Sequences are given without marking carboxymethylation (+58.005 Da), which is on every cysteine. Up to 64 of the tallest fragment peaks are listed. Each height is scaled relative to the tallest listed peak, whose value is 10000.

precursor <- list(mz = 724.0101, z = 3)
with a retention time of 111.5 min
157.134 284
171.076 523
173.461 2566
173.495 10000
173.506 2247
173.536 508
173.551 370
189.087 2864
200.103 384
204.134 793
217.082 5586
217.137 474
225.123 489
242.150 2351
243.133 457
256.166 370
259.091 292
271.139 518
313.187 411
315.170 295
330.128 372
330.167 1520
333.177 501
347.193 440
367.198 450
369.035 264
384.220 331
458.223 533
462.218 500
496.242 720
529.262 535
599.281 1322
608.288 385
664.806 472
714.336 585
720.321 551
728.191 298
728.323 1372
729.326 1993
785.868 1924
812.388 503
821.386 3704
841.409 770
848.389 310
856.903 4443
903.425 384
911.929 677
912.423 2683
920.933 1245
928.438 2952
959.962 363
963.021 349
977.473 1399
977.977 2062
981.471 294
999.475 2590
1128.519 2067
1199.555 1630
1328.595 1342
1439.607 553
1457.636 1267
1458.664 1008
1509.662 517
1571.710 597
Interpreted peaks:
- 204.134: y2+ +GK
- 333.177: y3+ +E
- 462.218: y4+ +E
- 599.281: y5+ +H
- 728.323: y6+ +E
- 841.409: y7+ +L
- 928.438: y8+ +S
- 999.475: y9+ +A
- 1128.519: y10+ +E
- 1199.555: y11+ +A
- 1328.595: y12+ +E
- 664.806: y12++
- 1457.636: y13+ +E
- 729.326: y13++
- 785.868: y14++ +L
- 821.386: y15++ +A
- 856.903: y16++ +A
- 920.933: y17++ +Q
- 977.473: y18++ +I
- 217.082: b2+ +SE
- 330.167: b3+ +I
- 458.223: b4+ +Q
- 529.262: b5+ +A
- 315.170: y3-H2O+
- 981.471: y9-H2O+
- 720.321: y13-H2O++
- 812.388: y15-H2O++
- 848.389: y16-NH3++
- 911.929: y17-H2O++
- 912.423: y17-NH3++
- 189.087: a2+
- 200.103: int(QA)
- 225.123: int(EI-H2O)
- 242.150: int(IQ)
- 243.133: int(EI)
- 256.166: int(AAL)
- 259.091: int(EE)
- 271.139: int(QAA)
- 313.187: int(IQA)
- 330.128: int(EEA)
- 977.977: y18++ 13C
Interpretation: SEIQAALEEAEASLEHEEGK (toss-up); or SELQAALEEAEASLEHEEGK (toss-up)
Measured neutral mass: 2169.008 Da

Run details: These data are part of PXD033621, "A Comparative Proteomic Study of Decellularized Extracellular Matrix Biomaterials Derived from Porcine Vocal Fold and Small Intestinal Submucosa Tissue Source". Species of origin: Sus scrofa. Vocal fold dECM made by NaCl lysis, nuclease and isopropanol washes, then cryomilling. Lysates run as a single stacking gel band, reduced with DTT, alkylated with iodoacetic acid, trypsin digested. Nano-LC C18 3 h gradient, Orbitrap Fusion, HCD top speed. Sample conditions: material: vocal fold; treatment: native (not decellularized). Digestion: trypsin. Recorded on Orbitrap Fusion.